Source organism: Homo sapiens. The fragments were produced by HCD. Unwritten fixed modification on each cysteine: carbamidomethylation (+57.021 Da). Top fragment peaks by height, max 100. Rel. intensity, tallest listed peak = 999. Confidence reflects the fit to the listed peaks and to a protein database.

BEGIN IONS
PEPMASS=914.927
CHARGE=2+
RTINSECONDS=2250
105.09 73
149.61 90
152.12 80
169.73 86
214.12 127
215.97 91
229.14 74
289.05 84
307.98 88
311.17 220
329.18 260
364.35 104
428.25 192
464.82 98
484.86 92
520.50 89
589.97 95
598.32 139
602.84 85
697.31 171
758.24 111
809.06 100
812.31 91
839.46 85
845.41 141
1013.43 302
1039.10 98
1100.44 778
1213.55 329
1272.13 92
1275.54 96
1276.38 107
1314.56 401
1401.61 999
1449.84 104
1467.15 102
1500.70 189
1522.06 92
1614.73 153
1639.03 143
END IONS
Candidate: ITNVSTISSNN[+0.9840]GCHPGGL (prob. 0.80); ITNVSTISSN[+0.9840]NGCHPGGL (prob. 0.10)
The fragments leave the site open.
Protein: Keratin, type I cytoskeletal 39 (KRT39, Q6A163) | Protein's organism: Homo sapiens | Measured neutral mass: 1827.839 Da
Labelled peaks for the first candidate:
m/z 214.12: int(NV)
m/z 311.17: b(3)-H2O
m/z 329.18: b(3)
m/z 428.25: b(4)
m/z 598.32: b(6)-H2O
m/z 697.31: y(7)
m/z 1013.43: y(10)
m/z 1100.44: y(11)
m/z 1213.55: y(12)
m/z 1314.56: y(13)
m/z 1401.61: y(14)
m/z 1500.70: y(15)
m/z 1614.73: y(16)